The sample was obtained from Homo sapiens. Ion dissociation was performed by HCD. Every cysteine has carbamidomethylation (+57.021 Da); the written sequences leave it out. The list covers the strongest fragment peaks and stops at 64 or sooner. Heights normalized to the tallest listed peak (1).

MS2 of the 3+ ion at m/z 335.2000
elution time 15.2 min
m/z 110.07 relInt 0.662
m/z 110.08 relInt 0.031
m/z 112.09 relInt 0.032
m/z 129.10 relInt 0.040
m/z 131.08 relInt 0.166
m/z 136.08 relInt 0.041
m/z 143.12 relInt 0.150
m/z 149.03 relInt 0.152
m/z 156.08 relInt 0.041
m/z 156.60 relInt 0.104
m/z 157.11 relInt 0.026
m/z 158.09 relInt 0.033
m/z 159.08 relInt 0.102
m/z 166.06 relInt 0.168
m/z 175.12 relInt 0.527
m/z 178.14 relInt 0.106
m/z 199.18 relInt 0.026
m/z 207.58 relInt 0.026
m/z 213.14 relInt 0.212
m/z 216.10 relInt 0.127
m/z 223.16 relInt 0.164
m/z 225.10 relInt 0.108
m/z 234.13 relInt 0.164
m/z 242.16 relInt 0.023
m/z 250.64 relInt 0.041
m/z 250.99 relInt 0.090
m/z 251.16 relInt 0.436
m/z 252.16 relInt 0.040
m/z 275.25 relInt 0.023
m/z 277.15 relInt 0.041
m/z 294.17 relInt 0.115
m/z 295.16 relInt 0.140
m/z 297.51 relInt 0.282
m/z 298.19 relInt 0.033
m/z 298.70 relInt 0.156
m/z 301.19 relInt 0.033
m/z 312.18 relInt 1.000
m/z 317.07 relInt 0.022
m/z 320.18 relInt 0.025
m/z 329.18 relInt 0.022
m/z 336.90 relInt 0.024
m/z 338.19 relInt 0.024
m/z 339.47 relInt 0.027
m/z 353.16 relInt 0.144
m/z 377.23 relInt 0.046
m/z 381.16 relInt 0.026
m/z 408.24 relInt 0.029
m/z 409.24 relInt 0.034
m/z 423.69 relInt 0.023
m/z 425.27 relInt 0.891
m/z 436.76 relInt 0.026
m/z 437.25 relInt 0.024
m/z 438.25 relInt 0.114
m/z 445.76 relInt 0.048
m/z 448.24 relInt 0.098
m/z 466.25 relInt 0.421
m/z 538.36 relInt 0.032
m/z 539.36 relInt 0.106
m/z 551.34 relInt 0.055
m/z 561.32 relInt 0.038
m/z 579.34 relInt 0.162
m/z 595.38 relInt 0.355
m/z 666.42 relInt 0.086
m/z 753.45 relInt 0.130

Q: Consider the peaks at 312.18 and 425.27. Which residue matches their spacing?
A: Gap of 113.09 observed, consistent with residue mass 113.08 for leucine or isoleucine (L/I).

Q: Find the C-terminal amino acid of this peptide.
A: Arginine (R)

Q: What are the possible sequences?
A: LHSAGIIHR [highly likely, 90%]

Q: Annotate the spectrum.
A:
110.07,immonium H
112.09,immonium R-17
131.08,SA-28 internal
156.60,y2^2
157.11,y1-18
158.09,y1-17
159.08,SA internal
175.12,y1
213.14,y3^2
216.10,SAG internal
223.16,a2
225.10,HS internal
242.16,AGI internal
251.16,b2
294.17,y2-18
295.16,y2-17
297.51,y8^3
298.19,y5^2
312.18,y2
320.18,b3-18
338.19,b3
353.16,HSAG internal
377.23,y7^2
408.24,y3-17
425.27,y3
436.76,y8-18^2
438.25,a5
445.76,y8^2
448.24,b5-18
466.25,b5
538.36,y4
551.34,a6
561.32,b6-18
579.34,b6
595.38,y5
666.42,y6
753.45,y7